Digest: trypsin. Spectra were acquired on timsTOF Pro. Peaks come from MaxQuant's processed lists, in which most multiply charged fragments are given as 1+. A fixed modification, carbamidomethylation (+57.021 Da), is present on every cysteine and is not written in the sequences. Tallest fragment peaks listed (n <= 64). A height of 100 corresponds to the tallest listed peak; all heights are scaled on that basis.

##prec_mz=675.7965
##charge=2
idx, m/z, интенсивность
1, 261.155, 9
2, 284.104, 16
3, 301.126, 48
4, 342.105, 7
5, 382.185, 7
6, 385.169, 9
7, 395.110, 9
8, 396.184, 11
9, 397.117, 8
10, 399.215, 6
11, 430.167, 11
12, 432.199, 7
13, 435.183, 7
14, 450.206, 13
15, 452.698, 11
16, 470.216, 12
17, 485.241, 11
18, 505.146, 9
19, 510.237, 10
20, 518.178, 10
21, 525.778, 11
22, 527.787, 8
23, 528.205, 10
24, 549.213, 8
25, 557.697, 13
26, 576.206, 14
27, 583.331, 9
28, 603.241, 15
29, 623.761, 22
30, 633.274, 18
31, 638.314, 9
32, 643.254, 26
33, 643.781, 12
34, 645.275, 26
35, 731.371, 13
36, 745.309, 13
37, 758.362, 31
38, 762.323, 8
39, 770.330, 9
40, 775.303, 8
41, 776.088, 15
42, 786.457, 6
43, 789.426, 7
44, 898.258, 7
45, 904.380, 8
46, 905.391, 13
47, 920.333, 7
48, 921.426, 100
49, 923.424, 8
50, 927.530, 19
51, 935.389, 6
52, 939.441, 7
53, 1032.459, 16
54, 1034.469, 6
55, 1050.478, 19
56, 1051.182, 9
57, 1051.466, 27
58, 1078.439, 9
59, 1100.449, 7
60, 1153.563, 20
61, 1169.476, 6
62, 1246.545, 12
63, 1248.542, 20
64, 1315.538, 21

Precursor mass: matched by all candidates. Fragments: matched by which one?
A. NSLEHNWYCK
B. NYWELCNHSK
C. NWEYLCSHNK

Candidate C: NWEYLCSHNK. In terms of matched b and y ions, the counts are 1 for A, 3 for B and 8 for C.

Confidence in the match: 99%
What each peak is: 261.155 (y2); 284.104 (b2-NH3); 301.126 (b2); 430.167 (b3); 452.698 (y7-NH3++); 485.241 (y4); 576.206 (b4-NH3); 645.275 (y5); 758.362 (y6); 921.426 (y7); 935.389 (b7-H2O); 1032.459 (y8-H2O); 1050.478 (y8)